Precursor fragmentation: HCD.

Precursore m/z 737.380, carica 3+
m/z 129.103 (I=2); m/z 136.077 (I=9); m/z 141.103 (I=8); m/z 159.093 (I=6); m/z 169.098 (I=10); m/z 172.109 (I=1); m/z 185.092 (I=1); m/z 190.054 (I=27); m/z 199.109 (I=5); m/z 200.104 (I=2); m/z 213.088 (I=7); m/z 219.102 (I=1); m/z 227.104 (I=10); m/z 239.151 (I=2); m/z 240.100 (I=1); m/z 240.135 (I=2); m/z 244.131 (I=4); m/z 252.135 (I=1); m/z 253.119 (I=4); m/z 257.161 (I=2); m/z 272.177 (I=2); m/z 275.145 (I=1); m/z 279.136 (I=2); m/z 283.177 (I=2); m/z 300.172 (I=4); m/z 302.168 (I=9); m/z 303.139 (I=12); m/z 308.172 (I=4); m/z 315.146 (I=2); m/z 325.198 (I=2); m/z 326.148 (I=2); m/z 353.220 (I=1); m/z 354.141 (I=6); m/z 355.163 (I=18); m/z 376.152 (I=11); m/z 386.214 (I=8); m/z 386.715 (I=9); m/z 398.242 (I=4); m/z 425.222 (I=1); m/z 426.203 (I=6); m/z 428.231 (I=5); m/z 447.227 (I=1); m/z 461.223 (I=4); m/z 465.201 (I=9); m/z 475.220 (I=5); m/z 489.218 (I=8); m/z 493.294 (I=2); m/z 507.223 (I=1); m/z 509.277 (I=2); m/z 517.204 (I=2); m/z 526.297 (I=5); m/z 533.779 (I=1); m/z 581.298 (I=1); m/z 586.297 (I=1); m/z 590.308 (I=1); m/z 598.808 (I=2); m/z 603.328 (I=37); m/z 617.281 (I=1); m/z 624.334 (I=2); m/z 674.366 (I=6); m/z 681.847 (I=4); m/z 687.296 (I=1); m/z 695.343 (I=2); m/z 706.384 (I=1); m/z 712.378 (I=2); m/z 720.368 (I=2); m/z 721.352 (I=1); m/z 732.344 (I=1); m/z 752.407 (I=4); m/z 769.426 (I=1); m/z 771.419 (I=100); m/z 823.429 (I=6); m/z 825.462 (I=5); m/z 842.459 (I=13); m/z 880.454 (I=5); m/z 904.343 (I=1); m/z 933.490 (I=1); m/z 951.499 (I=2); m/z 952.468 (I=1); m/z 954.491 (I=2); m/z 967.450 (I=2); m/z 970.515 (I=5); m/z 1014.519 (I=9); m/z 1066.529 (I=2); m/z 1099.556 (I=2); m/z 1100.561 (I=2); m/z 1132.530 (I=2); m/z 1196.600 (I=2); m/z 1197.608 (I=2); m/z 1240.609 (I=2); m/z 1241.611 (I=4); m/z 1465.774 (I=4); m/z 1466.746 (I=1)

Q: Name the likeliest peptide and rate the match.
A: {"(ac)-M(ox)LWQKPTAPEQAPAPARPY": "secure"}

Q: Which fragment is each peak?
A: 279.136 -> y2, 603.328 -> y5, 302.168 -> y5^2, 674.366 -> y6, 771.419 -> y7, 386.214 -> y7^2, 842.459 -> y8, 970.515 -> y9, 1099.556 -> y10, 1196.600 -> y11, 598.808 -> y11^2, 954.491 -> y17^2, 190.054 -> b1, 303.139 -> b2, 489.218 -> b3, 617.281 -> b4, 1014.519 -> b8, 1240.609 -> b10, 586.297 -> y5-17, 425.222 -> b3-64, 275.145 -> a2, 461.223 -> a3, 141.103 -> int. AP-28, 169.098 -> int. AP, 172.109 -> int. QA-28, 199.109 -> int. PT, 200.104 -> int. QA, 227.104 -> int. PE, 240.135 -> int. APA, 257.161 -> int. QK, 272.177 -> int. LW-28, 300.172 -> int. LW, 315.146 -> int. WQ, 325.198 -> int. PAR, 355.163 -> int. PEQ, 398.242 -> int. KPTA, 426.203 -> int. APEQ, 428.231 -> int. LWQ, 493.294 -> int. PAPAR, 136.077 -> imm Y, 159.093 -> imm W, 1100.561 -> y10 M+1, 1197.608 -> y11 M+1

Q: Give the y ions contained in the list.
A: y2, y5, y6, y7, y8, y9, y10, y11 and y17.

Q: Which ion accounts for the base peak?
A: m/z 771.419: y7, the last 7 residues (PAPARPY), charge 1+.